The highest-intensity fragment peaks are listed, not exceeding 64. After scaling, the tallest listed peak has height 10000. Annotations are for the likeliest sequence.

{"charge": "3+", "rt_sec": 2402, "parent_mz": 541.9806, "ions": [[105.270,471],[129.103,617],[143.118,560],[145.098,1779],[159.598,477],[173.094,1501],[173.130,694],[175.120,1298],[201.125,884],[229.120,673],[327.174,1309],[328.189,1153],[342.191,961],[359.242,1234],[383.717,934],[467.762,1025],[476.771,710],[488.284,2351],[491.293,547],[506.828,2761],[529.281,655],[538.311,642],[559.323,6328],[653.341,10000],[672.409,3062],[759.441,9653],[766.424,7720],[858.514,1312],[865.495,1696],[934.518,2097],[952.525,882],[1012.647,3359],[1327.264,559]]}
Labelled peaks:
y1: 175.12
y3: 359.24
y4: 488.28
y5: 559.32
y6: 672.41
y7: 759.44
y8: 858.51
b3: 342.19
b5: 538.31
b6: 653.34
b6 2+: 327.17
b7: 766.42
b7 2+: 383.72
b8: 865.50
b9: 952.53
b9 2+: 476.77
b9-H2O: 934.52
b9-H2O 2+: 467.76
int. SL-CO: 173.13
int. SL: 201.13
int. DL: 229.12
int. VDL: 328.19
Leading candidate: RNAPVDLVSLAEALR (very high)
Mods: none | Molecular formula: C70H122N22O22 | Theoretical neutral mass: 1622.9104 Da | Matched intensity: 81% | Bonds covered: 10 of 14 | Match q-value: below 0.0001 | From protein: Replicative DNA helicase (C3Y92_12510, A0A4V0YQZ3) | Position in protein: 90-104 | Measured neutral mass: 1622.920 Da | Order taken from the database: R1-A3, P4-V5, A13-L14

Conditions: The protease here was trypsin. Instrument and fragmentation method: Orbitrap Exploris 480, HCD.